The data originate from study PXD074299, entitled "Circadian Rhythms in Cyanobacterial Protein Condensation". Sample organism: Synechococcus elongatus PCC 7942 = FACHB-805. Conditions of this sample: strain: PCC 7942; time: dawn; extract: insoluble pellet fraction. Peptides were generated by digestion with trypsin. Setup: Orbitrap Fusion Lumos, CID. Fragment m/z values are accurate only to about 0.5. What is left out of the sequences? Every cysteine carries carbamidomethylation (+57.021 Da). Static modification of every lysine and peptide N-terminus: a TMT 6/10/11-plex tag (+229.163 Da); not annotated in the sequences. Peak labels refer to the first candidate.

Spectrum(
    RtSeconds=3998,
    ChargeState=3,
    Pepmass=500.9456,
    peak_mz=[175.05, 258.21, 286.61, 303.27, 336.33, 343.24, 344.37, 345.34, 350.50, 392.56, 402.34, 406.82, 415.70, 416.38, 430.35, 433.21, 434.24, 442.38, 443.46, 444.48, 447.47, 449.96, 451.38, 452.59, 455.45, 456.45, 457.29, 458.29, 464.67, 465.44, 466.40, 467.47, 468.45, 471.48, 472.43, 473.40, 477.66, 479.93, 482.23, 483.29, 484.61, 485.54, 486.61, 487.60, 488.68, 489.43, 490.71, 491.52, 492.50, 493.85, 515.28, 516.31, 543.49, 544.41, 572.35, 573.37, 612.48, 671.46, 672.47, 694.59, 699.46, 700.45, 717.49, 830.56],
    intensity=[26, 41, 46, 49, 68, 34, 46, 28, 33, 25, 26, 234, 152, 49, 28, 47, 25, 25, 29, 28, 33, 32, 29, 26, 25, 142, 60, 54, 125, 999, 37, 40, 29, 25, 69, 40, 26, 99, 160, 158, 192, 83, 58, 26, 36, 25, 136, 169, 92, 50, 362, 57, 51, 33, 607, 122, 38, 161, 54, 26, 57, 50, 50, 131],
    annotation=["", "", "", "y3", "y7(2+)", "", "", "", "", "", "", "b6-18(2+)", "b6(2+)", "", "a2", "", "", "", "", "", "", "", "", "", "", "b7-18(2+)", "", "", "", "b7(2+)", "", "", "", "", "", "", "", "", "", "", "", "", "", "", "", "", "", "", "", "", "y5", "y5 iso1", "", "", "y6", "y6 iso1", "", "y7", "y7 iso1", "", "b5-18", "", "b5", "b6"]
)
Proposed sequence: EVTASLVGPDAGR
How sure: very high, 99%
Modifications: only the fixed ones; Monoisotopic mass: 1499.8147 Da; Error: +0.2 ppm; Matched intensity: 55%; Backbone bonds with an ion: 5 of 12; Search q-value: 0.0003; Protein: Allophycocyanin beta chain (apcB, P06113); Protein's organism: Synechococcus sp.; Precursor neutral mass: 1499.815 Da; Order not shown by the fragments: E1-S5, P9-D10, A11-R13